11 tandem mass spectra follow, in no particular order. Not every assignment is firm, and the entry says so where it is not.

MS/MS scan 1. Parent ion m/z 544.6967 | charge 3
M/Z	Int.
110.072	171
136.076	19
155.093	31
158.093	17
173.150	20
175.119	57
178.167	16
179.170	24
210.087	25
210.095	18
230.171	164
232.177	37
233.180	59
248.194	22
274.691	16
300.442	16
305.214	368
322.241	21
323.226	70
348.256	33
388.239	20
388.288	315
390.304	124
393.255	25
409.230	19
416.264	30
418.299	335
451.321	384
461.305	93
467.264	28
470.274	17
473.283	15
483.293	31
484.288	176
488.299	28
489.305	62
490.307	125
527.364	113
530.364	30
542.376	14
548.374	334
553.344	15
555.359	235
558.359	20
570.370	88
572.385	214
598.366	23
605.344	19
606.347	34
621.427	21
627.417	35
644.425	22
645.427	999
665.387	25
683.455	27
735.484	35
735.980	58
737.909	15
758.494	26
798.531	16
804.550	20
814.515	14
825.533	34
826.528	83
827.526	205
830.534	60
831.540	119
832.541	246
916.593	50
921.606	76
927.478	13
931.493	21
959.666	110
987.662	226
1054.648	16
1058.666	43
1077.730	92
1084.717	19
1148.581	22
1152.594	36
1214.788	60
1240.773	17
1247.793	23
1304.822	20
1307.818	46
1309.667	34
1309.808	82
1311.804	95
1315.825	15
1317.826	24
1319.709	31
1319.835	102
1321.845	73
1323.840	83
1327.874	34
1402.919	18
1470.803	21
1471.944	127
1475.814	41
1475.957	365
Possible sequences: no peptide assigned

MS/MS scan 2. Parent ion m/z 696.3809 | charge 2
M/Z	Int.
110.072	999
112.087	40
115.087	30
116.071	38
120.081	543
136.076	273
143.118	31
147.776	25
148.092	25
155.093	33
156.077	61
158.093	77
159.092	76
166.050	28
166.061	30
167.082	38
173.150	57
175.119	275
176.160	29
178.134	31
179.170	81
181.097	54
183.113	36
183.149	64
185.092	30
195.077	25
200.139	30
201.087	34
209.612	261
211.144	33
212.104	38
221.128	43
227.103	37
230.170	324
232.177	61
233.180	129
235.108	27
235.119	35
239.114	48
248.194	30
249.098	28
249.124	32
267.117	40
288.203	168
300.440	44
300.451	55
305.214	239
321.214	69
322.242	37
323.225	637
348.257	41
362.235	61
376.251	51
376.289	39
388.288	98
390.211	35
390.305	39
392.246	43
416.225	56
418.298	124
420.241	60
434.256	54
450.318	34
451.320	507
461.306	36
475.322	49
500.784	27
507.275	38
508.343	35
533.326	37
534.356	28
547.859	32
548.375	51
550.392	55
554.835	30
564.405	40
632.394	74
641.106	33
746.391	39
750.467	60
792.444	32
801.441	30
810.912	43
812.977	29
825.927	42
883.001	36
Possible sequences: unknown

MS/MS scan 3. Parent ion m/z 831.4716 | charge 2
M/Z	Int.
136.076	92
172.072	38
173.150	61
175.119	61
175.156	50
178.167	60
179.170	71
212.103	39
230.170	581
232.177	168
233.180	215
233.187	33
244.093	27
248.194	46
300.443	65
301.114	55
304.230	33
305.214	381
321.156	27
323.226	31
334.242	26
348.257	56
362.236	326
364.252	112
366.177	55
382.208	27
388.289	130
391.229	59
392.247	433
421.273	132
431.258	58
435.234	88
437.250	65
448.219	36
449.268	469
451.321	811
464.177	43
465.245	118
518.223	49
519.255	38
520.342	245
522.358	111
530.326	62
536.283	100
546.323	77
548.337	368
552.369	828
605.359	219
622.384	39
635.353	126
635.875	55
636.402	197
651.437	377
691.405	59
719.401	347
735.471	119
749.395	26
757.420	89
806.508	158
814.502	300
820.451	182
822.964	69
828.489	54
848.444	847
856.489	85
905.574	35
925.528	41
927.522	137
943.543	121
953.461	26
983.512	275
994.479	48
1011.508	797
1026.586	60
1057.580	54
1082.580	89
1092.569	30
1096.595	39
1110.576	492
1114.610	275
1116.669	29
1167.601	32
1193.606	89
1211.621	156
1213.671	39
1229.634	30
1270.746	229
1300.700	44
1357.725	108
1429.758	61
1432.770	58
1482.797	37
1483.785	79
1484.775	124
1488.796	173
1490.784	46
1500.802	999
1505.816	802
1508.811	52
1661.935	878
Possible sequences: no reliable match

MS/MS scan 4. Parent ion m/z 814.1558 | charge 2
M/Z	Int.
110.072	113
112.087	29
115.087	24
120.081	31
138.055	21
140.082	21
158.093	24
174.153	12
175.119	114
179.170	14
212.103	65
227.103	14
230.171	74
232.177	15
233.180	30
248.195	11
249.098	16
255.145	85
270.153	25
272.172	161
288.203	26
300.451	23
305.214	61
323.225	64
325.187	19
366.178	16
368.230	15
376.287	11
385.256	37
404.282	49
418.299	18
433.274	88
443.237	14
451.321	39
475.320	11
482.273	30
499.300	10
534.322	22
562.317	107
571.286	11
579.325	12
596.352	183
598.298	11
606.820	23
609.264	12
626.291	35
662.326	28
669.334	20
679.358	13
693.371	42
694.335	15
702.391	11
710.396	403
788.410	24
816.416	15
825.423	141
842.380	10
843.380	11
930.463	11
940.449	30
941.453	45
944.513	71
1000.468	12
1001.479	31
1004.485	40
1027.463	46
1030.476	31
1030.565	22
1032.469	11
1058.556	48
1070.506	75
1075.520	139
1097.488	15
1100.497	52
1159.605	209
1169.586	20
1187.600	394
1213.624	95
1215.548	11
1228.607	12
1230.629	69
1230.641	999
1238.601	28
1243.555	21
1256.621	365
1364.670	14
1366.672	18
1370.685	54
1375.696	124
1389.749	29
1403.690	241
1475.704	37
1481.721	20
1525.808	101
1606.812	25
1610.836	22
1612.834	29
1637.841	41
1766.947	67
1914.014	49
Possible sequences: no peptide assigned

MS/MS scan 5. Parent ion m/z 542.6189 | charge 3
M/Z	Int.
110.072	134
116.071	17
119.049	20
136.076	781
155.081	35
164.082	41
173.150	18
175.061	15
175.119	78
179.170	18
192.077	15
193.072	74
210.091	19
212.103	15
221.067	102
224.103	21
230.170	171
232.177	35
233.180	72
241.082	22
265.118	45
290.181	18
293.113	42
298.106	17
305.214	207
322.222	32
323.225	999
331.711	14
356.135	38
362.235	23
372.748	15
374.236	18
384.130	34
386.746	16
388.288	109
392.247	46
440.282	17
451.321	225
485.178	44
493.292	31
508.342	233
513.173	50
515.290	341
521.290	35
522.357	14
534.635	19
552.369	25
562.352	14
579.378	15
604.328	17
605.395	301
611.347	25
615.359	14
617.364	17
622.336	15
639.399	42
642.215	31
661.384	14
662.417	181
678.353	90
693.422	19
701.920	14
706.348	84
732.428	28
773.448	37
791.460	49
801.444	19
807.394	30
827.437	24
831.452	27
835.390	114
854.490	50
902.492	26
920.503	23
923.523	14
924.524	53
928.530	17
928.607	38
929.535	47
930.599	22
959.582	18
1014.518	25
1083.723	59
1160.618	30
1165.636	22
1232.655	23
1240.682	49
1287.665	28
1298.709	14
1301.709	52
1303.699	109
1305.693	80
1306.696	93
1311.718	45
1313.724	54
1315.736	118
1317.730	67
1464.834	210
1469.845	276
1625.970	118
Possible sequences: unidentified

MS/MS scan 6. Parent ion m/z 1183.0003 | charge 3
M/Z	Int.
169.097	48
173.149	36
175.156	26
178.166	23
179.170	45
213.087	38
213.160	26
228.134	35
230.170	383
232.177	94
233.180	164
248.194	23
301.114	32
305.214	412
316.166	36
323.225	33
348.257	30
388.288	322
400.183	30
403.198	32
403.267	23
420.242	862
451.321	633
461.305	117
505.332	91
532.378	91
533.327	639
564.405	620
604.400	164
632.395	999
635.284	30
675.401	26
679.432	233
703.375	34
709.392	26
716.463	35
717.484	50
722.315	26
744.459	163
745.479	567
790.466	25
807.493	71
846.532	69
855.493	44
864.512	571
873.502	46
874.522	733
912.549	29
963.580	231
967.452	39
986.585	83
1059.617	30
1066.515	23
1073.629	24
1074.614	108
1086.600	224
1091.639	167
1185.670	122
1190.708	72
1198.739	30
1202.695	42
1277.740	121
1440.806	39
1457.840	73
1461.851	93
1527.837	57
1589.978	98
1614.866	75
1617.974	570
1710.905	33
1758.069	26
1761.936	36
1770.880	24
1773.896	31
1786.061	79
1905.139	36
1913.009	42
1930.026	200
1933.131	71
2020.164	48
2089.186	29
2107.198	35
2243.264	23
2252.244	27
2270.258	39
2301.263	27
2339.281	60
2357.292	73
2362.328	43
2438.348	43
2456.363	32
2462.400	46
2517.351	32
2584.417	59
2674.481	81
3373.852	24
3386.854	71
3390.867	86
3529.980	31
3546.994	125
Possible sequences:
1) (+304.21)-DLVIEPDVK(+304.21)PAFSSYSVQVGQDLK(+304.21) (99%)
Protein match: Titin (TTN, Q8WZ42) | Residues: 24152-24175 | Organism: Homo sapiens | Order not fixed by the main ion series: P6-D7, P10-A11
Fragment matches: 451.32 -> y1, 564.41 -> y2, 679.43 -> y3, 807.49 -> y4, 864.51 -> y5, 963.58 -> y6, 1091.64 -> y7, 1190.71 -> y8, 1277.74 -> y9, 1440.81 -> y10, 1527.84 -> y11, 1614.87 -> y12, 1761.94 -> y13, 1930.03 -> y15, 2362.33 -> y16, 420.24 -> b1, 533.33 -> b2, 632.40 -> b3, 745.48 -> b4, 874.52 -> b5, 1086.60 -> b7, 1185.67 -> b8, 1617.97 -> b9, 1786.06 -> b11, 1933.13 -> b12, 2020.16 -> b13, 2107.20 -> b14, 2270.26 -> b15, 2357.29 -> b16, 2456.36 -> b17, 2584.42 -> b18, 790.47 -> y4-NH3, 1073.63 -> y7-H2O, 1074.61 -> y7-NH3, 1913.01 -> y15-NH3, 2089.19 -> b14-H2O, 2252.24 -> b15-H2O, 2339.28 -> b16-H2O, 2438.35 -> b17-H2O, 505.33 -> a2, 604.40 -> a3, 717.48 -> a4, 846.53 -> a5, 1589.98 -> a9, 1758.07 -> a11, 1905.14 -> a12, 3546.99 -> precursor, 169.10 -> internal-PA, 213.09 -> internal-PD, 213.16 -> internal-LV, 228.13 -> internal-VQ, 301.11 -> internal-GQD, 316.17 -> internal-PAF, 400.18 -> internal-VGQD, 403.20 -> internal-PAFS, 532.38 -> internal-VK(+304.21), 744.46 -> internal-PDVK(+304.21), 912.55 -> internal-PDVK(+304.21)PA, 305.21 -> intact tag

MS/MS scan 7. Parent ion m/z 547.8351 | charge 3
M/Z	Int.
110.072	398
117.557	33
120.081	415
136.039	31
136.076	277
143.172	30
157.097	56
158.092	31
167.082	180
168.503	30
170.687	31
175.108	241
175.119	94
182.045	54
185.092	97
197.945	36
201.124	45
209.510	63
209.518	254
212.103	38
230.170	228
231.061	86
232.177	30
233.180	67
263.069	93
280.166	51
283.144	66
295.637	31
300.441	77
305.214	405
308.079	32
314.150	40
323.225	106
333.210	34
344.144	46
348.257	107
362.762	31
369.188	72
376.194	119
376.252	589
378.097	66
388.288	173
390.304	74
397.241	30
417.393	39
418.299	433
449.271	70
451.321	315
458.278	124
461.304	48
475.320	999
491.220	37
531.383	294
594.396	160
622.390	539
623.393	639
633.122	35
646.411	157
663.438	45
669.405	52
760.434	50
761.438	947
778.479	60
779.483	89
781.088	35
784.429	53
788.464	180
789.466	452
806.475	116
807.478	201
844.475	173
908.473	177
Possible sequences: unidentified

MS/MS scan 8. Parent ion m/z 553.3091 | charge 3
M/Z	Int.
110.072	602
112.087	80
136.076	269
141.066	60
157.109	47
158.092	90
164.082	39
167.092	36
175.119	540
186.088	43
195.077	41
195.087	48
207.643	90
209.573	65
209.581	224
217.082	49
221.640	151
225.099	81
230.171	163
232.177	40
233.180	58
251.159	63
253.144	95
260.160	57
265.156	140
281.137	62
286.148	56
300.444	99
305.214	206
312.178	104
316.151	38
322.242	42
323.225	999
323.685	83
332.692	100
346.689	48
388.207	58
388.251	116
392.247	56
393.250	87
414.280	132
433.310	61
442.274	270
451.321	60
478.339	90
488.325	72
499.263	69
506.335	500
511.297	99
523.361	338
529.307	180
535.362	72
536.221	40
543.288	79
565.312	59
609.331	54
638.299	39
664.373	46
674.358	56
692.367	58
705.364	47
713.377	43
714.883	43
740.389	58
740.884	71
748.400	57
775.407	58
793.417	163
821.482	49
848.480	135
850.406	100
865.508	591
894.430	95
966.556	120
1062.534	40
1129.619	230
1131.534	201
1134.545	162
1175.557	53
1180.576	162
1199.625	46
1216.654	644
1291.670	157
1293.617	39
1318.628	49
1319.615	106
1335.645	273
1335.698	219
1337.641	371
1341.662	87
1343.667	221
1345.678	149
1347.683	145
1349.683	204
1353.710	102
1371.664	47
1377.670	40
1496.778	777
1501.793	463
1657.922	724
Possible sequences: no reliable match

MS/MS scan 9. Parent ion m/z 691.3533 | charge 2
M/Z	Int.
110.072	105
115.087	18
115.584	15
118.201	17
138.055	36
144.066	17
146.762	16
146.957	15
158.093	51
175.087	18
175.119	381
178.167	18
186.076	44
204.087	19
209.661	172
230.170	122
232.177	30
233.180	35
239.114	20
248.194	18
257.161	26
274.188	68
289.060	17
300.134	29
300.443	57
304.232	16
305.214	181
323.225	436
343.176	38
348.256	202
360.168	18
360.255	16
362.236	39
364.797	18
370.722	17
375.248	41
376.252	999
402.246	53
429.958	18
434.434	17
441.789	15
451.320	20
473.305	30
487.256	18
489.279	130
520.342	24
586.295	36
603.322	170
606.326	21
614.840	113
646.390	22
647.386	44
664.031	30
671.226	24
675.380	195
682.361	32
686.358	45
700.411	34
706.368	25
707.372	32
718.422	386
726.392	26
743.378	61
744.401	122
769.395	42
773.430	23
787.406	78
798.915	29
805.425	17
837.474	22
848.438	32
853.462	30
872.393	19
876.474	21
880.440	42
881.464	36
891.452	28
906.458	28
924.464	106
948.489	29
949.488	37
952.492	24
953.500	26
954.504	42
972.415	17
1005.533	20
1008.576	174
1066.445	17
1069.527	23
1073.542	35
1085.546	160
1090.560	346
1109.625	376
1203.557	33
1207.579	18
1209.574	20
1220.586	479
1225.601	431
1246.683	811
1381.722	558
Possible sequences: unknown

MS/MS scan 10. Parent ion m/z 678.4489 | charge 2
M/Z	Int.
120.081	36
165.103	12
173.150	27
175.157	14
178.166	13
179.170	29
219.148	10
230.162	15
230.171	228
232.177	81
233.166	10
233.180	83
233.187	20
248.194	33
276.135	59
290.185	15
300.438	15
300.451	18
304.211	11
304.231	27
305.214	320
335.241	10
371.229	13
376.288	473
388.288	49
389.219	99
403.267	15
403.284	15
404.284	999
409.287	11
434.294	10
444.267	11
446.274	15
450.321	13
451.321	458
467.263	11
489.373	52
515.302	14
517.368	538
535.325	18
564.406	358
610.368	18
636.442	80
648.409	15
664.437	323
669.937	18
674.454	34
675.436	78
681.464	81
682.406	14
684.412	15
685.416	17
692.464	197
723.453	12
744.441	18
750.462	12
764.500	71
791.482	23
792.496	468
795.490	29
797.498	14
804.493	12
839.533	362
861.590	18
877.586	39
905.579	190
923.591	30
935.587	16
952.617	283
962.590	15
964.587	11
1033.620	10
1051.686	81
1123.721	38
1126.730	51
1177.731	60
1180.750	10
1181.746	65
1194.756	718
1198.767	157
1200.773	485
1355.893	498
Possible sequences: unassigned

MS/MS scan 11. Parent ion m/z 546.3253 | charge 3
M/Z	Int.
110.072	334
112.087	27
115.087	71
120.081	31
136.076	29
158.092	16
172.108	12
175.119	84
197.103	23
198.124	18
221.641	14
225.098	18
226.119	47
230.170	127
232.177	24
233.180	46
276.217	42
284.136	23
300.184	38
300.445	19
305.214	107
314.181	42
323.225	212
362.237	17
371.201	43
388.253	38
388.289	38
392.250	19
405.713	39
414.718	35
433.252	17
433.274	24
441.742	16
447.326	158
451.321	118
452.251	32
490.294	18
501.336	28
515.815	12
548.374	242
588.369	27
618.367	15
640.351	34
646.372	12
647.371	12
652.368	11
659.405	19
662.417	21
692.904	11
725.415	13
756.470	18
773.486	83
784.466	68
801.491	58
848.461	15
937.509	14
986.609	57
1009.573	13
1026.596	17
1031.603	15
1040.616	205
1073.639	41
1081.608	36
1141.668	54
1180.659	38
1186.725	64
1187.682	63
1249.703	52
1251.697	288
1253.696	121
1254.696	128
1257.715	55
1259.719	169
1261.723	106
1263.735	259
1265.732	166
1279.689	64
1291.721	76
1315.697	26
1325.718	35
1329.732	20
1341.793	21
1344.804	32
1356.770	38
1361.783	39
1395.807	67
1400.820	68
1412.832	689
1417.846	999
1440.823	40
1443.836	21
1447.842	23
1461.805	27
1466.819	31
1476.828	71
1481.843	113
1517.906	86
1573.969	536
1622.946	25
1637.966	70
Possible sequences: no peptide assigned

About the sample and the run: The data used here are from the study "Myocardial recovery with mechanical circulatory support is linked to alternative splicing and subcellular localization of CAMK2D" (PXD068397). Sample species: Homo sapiens. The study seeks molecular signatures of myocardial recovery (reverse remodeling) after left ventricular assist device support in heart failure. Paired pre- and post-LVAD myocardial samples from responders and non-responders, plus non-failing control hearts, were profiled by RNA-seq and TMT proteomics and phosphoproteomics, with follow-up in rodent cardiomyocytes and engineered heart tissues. Proteins were proteolysed with trypsin. Analysis was carried out on Q Exactive HF-X. Fragment m/z values are singly charged equivalents where a charge could be assigned, and as recorded otherwise.